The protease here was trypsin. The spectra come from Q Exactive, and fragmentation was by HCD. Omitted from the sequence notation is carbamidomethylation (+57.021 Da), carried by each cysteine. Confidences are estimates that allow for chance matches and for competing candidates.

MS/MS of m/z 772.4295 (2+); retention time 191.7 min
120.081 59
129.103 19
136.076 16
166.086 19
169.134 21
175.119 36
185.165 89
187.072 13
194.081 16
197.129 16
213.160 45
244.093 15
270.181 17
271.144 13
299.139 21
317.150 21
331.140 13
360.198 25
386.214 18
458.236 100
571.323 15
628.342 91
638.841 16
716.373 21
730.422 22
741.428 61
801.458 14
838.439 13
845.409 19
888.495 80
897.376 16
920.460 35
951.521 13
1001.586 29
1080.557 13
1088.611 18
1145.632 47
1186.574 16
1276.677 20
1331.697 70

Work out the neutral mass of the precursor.
1542.844 Da [(m/z − 1.00728) × 2].

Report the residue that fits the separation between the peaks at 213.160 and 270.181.
With a residue mass of 57.021, glycine (G) matches the gap of 57.021.

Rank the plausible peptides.
LVGEGSLFLGLPGER
Match probability: 99%

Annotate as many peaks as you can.
458.236 [y(4)] | 628.342 [y(6)] | 185.165 [a(2)] | 888.495 [y(8)] | 1331.697 [y(13)] | 741.428 [y(7)] | 120.081 [imm(F)] | 1145.632 [y(11)] | 213.160 [b(2)] | 175.119 [y(1)] | 1001.586 [y(9)] | 1088.611 [y(10)] | 270.181 [b(3)] | 571.323 [y(5)] | 244.093 [internal GEG] | 187.072 [internal GE]

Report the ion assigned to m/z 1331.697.
m/z 1331.697 is labelled y(13), which refers to the last 13 residues (GEGSLFLGLPGER), charge 1+.

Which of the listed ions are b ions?
b2 and b3.